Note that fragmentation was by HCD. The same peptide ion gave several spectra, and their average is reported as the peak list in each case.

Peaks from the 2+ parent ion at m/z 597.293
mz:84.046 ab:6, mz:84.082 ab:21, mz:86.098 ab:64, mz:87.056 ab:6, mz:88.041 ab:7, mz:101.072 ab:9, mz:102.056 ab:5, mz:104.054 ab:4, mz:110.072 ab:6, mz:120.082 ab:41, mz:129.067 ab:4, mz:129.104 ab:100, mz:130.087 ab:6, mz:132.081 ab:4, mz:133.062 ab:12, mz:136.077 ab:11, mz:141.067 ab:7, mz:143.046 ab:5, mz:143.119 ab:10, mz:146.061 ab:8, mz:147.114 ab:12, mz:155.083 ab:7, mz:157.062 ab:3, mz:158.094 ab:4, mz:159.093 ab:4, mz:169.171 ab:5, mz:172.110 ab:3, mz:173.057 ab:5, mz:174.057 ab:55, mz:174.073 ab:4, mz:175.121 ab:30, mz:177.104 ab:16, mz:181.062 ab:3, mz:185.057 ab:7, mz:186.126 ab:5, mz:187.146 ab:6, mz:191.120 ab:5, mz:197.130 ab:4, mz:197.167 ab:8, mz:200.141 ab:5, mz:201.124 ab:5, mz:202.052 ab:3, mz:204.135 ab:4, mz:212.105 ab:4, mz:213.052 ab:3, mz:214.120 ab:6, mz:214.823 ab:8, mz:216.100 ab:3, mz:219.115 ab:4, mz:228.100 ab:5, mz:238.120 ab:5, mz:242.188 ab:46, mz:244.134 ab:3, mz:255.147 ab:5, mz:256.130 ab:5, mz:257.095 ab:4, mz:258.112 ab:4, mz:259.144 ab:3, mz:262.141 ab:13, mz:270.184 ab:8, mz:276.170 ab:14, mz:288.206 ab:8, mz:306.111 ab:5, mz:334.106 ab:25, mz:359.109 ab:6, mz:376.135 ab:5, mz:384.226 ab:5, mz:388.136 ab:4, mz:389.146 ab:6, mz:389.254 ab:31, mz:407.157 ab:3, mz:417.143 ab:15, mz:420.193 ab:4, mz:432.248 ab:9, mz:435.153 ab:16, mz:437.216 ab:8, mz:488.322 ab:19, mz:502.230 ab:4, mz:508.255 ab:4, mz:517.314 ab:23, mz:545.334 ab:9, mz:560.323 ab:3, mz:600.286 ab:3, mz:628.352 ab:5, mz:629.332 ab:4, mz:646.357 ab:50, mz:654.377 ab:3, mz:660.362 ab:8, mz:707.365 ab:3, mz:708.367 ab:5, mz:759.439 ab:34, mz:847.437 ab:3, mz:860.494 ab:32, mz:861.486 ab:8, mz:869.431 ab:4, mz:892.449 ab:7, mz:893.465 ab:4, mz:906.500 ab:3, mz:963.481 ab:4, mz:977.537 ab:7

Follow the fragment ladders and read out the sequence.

Given a precursor m/z of 597.293 and a charge of 2+, the neutral mass equals 1192.571 Da.

With water plus a proton (19.018) as the starting point, the y ladder from the C-terminus reads:
y1 175.121: +156.103 = R
y2 276.170: +101.049 = T
y3 389.254: +113.084 = L/I
y4 517.314: +128.060 = Q
y5 646.357: +129.043 = E
y6 759.439: +113.082 = L/I
y7 860.494: +101.055 = T
Between the last y ion and the whole peptide (MH+): 333.08 = a gap that this step does not resolve

b ladder (N-terminus first), start = proton (1.007):
b2 334.106: +333.099 = possibly M(+15.99) + W (order not shown)
b3 435.153: +101.047 = T

Combined: {333.099}TLEQLTR. These steps give only the mass of each gap. Leu and Ile weigh the same, so both are written L.

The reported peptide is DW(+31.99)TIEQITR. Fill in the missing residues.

The gap of 333.099 is DW(+31.99), calculated 333.096.
Whole peptide: calculated 1192.572 Da, measured 1192.571.

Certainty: 99%
Fragment matches: 84.046 = Imm-E-H2O, 86.098 = Imm-L/I, 88.041 = a1, 101.072 = Imm-Q, 102.056 = Imm-E, 158.094 = y1-NH3, 159.093 = Imm-W, 175.121 = y1, 259.144 = y2-NH3, 276.170 = y2, 306.111 = a2, 334.106 = b2, 389.254 = y3, 407.157 = a3, 417.143 = b3-H2O, 435.153 = b3, 517.314 = y4, 628.352 = y5-H2O, 629.332 = y5-NH3, 646.357 = y5, 759.439 = y6, 860.494 = y7, 861.486 = y7 isotope